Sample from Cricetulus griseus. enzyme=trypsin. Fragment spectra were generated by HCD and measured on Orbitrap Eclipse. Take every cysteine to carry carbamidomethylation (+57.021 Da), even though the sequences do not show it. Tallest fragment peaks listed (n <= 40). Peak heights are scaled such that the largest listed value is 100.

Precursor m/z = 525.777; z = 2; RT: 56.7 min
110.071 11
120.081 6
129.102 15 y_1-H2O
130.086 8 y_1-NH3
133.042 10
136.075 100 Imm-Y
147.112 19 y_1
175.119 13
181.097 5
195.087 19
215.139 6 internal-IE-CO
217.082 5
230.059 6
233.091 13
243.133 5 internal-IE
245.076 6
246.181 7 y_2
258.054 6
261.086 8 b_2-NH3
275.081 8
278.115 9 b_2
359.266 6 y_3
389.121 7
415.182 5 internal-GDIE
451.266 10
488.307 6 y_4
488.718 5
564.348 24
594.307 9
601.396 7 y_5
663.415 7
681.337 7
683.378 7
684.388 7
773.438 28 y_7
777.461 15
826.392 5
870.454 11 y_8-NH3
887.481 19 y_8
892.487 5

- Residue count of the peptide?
  9 residues.

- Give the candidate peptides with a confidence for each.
  YNGDIEIVK [99%]

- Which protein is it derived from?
  LIM domain only protein 7 (H671_1g3086, A0A061IHK7), residues 964 to 972; the same sequence is also encoded elsewhere (other genes: 4).

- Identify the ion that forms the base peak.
  m/z 136.075 is Imm-Y: the immonium ion of tyrosine.

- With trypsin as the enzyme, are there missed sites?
  Zero.